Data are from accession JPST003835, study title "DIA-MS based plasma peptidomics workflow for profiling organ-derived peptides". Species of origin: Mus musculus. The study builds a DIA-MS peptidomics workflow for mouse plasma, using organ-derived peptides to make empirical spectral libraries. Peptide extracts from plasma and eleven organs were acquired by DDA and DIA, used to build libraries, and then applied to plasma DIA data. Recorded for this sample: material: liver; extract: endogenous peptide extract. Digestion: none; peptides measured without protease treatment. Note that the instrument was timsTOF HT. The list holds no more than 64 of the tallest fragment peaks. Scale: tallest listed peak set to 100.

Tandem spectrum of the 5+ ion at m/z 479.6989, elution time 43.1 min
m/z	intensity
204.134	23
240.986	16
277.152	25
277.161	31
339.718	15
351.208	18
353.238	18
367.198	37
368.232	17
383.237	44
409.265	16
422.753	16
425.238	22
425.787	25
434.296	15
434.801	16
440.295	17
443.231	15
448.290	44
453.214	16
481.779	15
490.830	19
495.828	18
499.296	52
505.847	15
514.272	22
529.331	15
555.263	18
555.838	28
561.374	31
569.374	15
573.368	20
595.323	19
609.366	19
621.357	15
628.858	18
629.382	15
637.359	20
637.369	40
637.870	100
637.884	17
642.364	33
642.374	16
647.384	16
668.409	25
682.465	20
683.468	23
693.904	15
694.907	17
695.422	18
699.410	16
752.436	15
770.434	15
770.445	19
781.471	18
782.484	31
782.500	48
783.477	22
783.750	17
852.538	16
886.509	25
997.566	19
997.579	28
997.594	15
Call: KVKVNVNLLIYLLNKKFYGK (prob. 0.99)
Modified residues: none
Calculated monoisotopic mass: 2393.4563 Da
Explained intensity: 36%
Backbone bonds with an ion: 13 of 19
Protein: Ras GTPase-activating-like protein IQGAP2 (Iqgap2, Q3UQ44)
Protein positions: 1556-1575
Precursor neutral mass: 2393.458 Da
Order not fixed by the main ion series: K1-V4, V6-N7, L13-N14, G19-K20
Peak identities:
mz,ion
204.134,y2
367.198,y3
383.237,b7-NH3²⁺
448.290,b8²⁺
495.828,b9-H2O²⁺
499.296,y8²⁺
514.272,y4
555.838,y9²⁺
561.374,b10²⁺
569.374,b5
609.366,y15³⁺
628.858,y10-NH3²⁺
637.369,y10²⁺
642.364,y5
647.384,y16³⁺
693.904,y11²⁺
770.445,y6
782.484,b7
997.579,y8